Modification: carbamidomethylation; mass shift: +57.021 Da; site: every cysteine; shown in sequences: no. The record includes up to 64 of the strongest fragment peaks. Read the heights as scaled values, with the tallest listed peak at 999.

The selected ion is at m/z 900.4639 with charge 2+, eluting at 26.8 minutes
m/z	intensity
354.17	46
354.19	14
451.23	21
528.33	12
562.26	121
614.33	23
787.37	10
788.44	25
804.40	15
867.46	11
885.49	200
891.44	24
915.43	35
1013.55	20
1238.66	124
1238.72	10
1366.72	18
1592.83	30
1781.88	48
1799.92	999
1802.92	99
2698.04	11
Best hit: [Gln->pyro-Glu]-QPPQQPQQPPYQKPR - high
Calculated mass: 1798.9115 Da
Mass error: +1.0 ppm
Share of listed intensity explained: 87%
Precursor neutral mass: 1798.913 Da
Order not fixed by the main ion series: Q1-Q4, P6-Q7, P10-Y11, Q12-R15
Fragment annotation: parent (1799.92), y7 (885.49), y10 (1238.66), b5 (562.26), int PQQ (354.17), b8 (915.43), y6 (788.44), int PPYQK (614.33), int PPQQ (451.23), y8 (1013.55), y11 (1366.72), b14-H2O++ (804.40), y4 (528.33), b7 (787.37)

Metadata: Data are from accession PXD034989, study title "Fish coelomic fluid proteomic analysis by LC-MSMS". enzyme=trypsin. For these measurements the instrument was timsTOF Pro.